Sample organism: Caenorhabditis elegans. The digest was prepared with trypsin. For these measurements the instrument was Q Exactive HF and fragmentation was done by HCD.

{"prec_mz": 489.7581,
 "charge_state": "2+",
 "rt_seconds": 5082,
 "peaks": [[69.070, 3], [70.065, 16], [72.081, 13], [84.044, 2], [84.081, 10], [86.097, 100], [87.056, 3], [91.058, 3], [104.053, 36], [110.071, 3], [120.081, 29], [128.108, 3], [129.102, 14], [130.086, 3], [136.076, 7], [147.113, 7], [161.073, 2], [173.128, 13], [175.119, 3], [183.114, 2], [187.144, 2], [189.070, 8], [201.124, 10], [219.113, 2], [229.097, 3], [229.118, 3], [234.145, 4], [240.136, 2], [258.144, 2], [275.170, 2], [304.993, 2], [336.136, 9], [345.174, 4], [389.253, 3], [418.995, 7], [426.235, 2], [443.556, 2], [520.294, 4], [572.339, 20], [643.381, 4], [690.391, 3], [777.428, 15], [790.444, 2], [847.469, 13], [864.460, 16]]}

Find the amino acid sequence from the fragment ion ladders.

From precursor m/z 489.7581 and charge 2+, the neutral mass comes to 977.502 Da.

The y series goes from the C-terminus, and its starting value is water plus a proton (19.018):
y1 147.113: +128.095 = K
y2 275.170: +128.057 = Q
y? 572.339: +297.169 = an unresolved gap
y? 643.381: +71.042 = A
y? 790.444: +147.063 = F
y? 847.469: +57.025 = G
The last y ion falls 131.04 short of MH+, which corresponds to M

Reading from the N-terminal end, the b series starts at a proton (1.007):
b2 189.070: +188.063 = a gap that could be G + M, or S + T
b3 336.136: +147.066 = F

Together the steps give MGFA{297.169}QK, with each open stretch written as its mass.

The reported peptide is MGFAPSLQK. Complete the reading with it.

297.169: PSL, 297.169 by calculation
Whole peptide: calculated 977.500 Da, measured 977.502.

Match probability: 99%
Ion assignments: 70.065 is immonium P, 84.044 is immonium Q-NH3, 84.081 is immonium K-NH3, 86.097 is immonium L/I, 104.053 is immonium M, 120.081 is immonium F, 129.102 is y(1)-H2O, 130.086 is y(1)-NH3, 147.113 is y(1), 161.073 is a(2), 173.128 is int SL-CO, 183.114 is int SL-H2O, 189.070 is b(2), 201.124 is int SL, 219.113 is int FA, 258.144 is y(2)-NH3, 275.170 is y(2), 336.136 is b(3), 426.235 is int PSLQ, 572.339 is y(5), 643.381 is y(6), 790.444 is y(7), 847.469 is y(8)